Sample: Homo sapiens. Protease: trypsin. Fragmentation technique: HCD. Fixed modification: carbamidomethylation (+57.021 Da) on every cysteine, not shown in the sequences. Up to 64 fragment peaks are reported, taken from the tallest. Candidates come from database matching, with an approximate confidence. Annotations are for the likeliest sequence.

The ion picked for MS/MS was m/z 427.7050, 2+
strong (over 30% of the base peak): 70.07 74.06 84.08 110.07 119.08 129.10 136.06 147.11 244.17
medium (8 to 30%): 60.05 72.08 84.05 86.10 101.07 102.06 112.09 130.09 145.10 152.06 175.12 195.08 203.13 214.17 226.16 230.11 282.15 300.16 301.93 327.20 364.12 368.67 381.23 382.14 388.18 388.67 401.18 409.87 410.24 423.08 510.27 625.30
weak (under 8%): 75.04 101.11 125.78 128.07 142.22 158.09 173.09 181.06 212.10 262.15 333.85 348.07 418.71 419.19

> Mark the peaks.
mz,ion
84.08,K-NH3 immonium
129.10,y_1-H2O
244.17,y_2
74.06,a_1
110.07,H immonium
70.07,P immonium
147.11,y_1
84.05,E-H2O immonium
625.30,y_5
226.16,y_2-H2O
230.11,b_2
382.14,internal DEH
102.06,E immonium
130.09,y_1-NH3
368.67,y_6-NH3^2
101.07,Q immonium
381.23,y_3
510.27,y_4
212.10,b_2-H2O
101.11,K immonium

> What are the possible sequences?
#1 TQDEHPK [0.99]

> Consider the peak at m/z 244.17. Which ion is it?
m/z 244.17: y_2, the last 2 residues (PK), charge 1+.

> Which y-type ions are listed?
y1, y2, y3, y4 and y5.